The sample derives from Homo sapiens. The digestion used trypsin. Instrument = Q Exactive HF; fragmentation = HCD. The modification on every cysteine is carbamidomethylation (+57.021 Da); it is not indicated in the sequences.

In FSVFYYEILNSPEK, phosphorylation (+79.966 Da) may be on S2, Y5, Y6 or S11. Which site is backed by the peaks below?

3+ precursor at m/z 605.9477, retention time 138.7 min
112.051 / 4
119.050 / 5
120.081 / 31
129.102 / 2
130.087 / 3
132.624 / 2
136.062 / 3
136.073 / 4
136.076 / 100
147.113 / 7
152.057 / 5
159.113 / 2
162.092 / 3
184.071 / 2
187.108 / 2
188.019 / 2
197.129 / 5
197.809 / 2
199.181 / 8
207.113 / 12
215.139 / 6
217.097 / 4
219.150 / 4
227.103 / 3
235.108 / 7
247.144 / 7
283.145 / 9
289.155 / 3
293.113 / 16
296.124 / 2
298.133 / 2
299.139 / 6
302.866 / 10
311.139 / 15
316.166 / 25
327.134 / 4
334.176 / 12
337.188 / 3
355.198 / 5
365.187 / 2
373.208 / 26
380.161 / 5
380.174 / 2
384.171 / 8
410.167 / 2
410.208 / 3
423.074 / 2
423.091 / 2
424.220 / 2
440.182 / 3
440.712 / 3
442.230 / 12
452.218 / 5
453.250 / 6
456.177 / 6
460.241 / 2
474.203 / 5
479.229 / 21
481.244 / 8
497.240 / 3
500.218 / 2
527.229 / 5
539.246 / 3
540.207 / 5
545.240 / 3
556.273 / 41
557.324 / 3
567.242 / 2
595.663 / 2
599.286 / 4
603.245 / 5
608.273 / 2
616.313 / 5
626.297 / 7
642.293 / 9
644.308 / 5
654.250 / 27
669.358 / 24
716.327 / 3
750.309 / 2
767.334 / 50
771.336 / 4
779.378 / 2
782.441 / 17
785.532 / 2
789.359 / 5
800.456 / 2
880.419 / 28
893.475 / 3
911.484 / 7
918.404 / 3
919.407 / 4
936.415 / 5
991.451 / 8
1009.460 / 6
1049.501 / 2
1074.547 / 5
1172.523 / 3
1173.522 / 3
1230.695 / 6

The location is S11: FSVFYYEILNS[+79.9663]PEK. y5 at 654.250, y6 at 767.334 and y7 at 880.419 can be matched with the modification on S11, but not with it on Y6. The ions y5 at 654.250, y6 at 767.334 and y7 at 880.419 fit S11 and not Y5. A modification at S11 accounts for y5 at 654.250, y6 at 767.334 and y7 at 880.419, whereas one at S2 does not.

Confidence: 99%
Marked peaks:
- y1, 147.113
- y3, 373.208
- y3++, 187.108
- y4, 540.207
- y5, 654.250
- y6, 767.334
- y6++, 384.171
- y7, 880.419
- y7++, 440.712
- y8, 1009.460
- y9, 1172.523
- b2, 235.108
- b3, 334.176
- b4, 481.244
- b5, 644.308
- b7, 936.415
- b8, 1049.501
- y1-H2O, 129.102
- y1-NH3, 130.087
- y3-H2O, 355.198
- y4-H3PO4, 442.230
- y5-H3PO4, 556.273
- y6-H3PO4, 669.358
- y6-NH3, 750.309
- y7-H3PO4, 782.441
- y8-H3PO4, 911.484
- y8-H2O, 991.451
- y9-H3PO4, 1074.547
- b2-H2O, 217.097
- b3-H2O, 316.166
- b5-H2O, 626.297
- b6-H2O, 789.359
- b7-H2O, 918.404
- a2, 207.113
- a4, 453.250
- a5, 616.313
- int(VF-CO), 219.150
- int(PE), 227.103
- int(VF), 247.144
- int(FY-CO), 283.145
- int(YE), 293.113
- int(YY-CO), 299.139
- int(FY), 311.139
- int(YY), 327.134
- int(VFY), 410.208
- int(YYE), 456.177
- int(FYY), 474.203
- int(SVFY), 497.240
- int(FYYE), 603.245
- imm(F), 120.081
- imm(Y), 136.076
- y9 iso1, 1173.522